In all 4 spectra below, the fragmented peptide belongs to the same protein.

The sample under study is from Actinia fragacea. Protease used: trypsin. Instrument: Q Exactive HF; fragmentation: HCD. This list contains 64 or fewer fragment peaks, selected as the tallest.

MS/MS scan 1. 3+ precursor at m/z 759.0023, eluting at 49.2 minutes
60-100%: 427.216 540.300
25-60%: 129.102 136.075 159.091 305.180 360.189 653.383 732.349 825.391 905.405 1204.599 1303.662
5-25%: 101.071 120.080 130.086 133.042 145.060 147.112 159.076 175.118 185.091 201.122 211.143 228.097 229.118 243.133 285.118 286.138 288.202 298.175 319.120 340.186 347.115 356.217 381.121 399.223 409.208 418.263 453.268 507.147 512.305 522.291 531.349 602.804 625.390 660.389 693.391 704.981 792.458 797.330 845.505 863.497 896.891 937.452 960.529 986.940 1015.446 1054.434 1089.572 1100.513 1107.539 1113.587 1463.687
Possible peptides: {"GSTGYC(cam)WC(cam)VDEDGKEILGTK": "99%"}
Marked peaks:
y1+	147.11
y3+	305.18
y4+	418.26
y5+	531.35
y6+	660.39
y8+	845.51
y9+	960.53
y10+	1089.57
y11+	1204.60
y11++	602.80
y12+	1303.66
y13+	1463.69
y13++	732.35
y14++	825.39
y15++	905.41
y16++	986.94
y17++	1015.45
b2+	145.06
y1-H2O+	129.10
y1-NH3+	130.09
y4-NH3++	201.12
y15-NH3++	896.89
b3-H2O+	228.10
b4-H2O+	285.12
int. TG	159.08
int. EI	243.13
int. C(cam)W-CO	319.12
int. C(cam)W	347.12
int. EIL	356.22
int. GYC(cam)	381.12
int. C(cam)WC(cam)	507.15
immonium C(cam)	133.04
immonium Y	136.08
immonium W	159.09

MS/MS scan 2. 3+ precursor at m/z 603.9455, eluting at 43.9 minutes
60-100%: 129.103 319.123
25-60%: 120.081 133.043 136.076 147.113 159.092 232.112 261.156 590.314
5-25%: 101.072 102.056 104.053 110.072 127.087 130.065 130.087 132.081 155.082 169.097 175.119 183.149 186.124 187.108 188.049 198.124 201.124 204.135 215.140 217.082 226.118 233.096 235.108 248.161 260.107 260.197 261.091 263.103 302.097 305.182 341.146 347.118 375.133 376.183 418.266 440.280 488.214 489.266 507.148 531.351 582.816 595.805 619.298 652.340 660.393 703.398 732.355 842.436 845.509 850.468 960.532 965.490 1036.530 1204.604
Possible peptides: {"C(cam)WC(cam)VDEDGKEILGTK": "99%"}
Marked peaks:
y1+	147.11
y2+	248.16
y3+	305.18
y4+	418.27
y5+	531.35
y6+	660.39
y8+	845.51
y9+	960.53
y11+	1204.60
y12++	652.34
y13++	732.36
b2+	347.12
b3+	507.15
y1-H2O+	129.10
y1-NH3+	130.09
y4-NH3++	201.12
a1+	133.04
a2+	319.12
int. EDG	302.10
int. C(cam)VD	375.13
immonium E	102.06
immonium W	159.09

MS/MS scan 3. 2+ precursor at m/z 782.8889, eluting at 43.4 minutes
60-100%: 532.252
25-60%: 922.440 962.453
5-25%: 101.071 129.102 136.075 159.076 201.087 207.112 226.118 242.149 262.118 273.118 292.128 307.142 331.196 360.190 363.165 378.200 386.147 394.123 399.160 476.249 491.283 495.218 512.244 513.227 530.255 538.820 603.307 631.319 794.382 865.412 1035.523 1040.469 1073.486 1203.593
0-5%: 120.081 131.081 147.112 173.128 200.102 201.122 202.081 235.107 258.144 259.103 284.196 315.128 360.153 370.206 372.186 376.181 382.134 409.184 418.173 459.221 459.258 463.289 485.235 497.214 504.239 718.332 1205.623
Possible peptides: {"SANSGLIGAYVPQC(cam)K": "99%"}
Marked peaks:
y1+	147.11
y2+	307.14
y4+	532.25
y5+	631.32
y6+	794.38
y7+	865.41
y8+	922.44
y9+	1035.52
y11+	1205.62
b2+	159.08
b3+	273.12
b4+	360.15
b6+	530.26
y1-H2O+	129.10
y3-NH3+	418.17
b5-H2O+	399.16
b6-H2O+	512.24
b6-NH3+	513.23
a2+	131.08
int. NS	202.08
int. AY-CO	207.11
int. PQ	226.12
int. AY	235.11
int. IGA	242.15
int. SGL	258.14
int. NSG	259.10
int. GLI	284.20
int. GAY	292.13
int. YVP	360.19
int. NSGL	372.19
int. PQC(cam)	386.15
immonium Q	101.07
immonium Y	136.08

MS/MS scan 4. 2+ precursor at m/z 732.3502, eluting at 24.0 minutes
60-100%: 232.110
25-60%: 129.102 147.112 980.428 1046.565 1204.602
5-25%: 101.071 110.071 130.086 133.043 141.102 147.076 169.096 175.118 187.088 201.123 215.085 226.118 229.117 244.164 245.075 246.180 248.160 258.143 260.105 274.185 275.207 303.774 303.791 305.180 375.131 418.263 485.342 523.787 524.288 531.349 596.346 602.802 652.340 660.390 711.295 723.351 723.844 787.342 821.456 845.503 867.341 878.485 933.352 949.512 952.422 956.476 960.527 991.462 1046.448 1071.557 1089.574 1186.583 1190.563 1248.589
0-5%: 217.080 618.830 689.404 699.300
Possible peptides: {"C(cam)VDEDGKEILGTK": "99%"}
Marked peaks:
y1+	147.11
y2+	248.16
y3+	305.18
y4+	418.26
y5+	531.35
y6+	660.39
y8+	845.50
y9+	960.53
y10+	1089.57
y11+	1204.60
y11++	602.80
y12++	652.34
b2+	260.11
b3+	375.13
b8+	933.35
b9+	1046.45
y1-H2O+	129.10
y1-NH3+	130.09
y10-H2O+	1071.56
y11-H2O+	1186.58
a1+	133.04
a2+	232.11
parent-H2O++	723.35
parent-NH3++	723.84
int. DE-CO	217.08
int. DE	245.08
int. KE	258.14

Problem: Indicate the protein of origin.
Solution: Equistatin (LOC116298417, A0A6P8I4D9, Actinia tenebrosa).

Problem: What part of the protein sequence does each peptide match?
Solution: SANSGLIGAYVPQCK (27-41), GSTGYCWCVDEDGKEILGTK (53-72), CWCVDEDGKEILGTK (58-72), CVDEDGKEILGTK (60-72).

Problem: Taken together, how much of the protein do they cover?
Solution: Residue count: 35 covered of 215 total (16%).